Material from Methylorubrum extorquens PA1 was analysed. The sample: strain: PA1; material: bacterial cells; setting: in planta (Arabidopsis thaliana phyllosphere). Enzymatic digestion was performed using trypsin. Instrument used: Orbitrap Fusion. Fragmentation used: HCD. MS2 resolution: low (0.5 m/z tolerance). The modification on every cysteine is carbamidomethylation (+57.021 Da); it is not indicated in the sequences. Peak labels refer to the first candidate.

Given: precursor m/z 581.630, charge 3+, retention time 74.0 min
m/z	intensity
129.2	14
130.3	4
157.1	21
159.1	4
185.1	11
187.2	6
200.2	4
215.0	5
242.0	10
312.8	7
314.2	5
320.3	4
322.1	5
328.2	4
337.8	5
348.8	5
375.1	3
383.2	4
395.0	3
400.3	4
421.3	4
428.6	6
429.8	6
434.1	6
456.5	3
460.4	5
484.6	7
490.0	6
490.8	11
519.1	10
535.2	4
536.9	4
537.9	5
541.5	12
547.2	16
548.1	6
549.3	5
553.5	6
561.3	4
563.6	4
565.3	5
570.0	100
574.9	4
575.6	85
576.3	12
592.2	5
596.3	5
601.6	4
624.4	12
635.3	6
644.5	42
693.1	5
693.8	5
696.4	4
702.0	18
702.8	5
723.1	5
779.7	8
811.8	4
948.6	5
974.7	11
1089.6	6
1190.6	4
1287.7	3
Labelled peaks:
- 575.6: precursor-H2O(3+)
- 644.5: y10(2+)
- 157.1: a2 or y1-H2O
- 702.0: y11(2+)
- 974.7: y7
- 185.1: b2
- 242.0: b3
- 553.5: b6
- 1089.6: y8
- 322.1: y2
- 348.8: y5(2+)
- 1190.6: y9
- 696.4: y5
- 421.3: y3
- 1287.7: y10
Match: ALGVDPTDYDFKVFR
Confidence in the match: 99%
Chemical formula: C81H119N19O24; Intensity explained: 38%; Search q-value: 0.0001; Taxon: Methylorubrum extorquens; Order not fixed by the main ion series: A1-L2, Y9-D10, F11-K12, F14-R15